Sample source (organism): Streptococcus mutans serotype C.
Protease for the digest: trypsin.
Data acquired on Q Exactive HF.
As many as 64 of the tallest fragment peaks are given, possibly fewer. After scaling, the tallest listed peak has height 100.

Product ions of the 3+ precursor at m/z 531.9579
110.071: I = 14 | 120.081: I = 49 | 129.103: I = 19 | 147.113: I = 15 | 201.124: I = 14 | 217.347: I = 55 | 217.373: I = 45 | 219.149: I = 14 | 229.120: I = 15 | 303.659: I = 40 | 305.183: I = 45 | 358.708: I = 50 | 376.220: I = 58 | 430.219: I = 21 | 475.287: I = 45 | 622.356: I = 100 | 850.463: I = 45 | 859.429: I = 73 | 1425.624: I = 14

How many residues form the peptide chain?
Length: 15 residues.

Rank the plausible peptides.
* KREGSSVDIFVASAK - high

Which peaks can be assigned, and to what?
Imm-F at 120.081, y1-H2O at 129.103, y1 at 147.113, y2-NH3 at 201.124, internal DI at 229.120, y3 at 305.183, y4 at 376.220, b8 2+ at 430.219, y5 at 475.287, y6 at 622.356, y8 at 850.463, b8 at 859.429

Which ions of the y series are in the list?
y1, y3, y4, y5, y6 and y8.

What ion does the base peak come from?
Assignment for m/z 622.356: y6, i.e. the last 6 residues (FVASAK), charge 1+.

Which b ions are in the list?
b8.

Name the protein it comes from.
Serine/threonine-protein kinase StkP (pknB, A0AAX1K050), residues 421 to 435.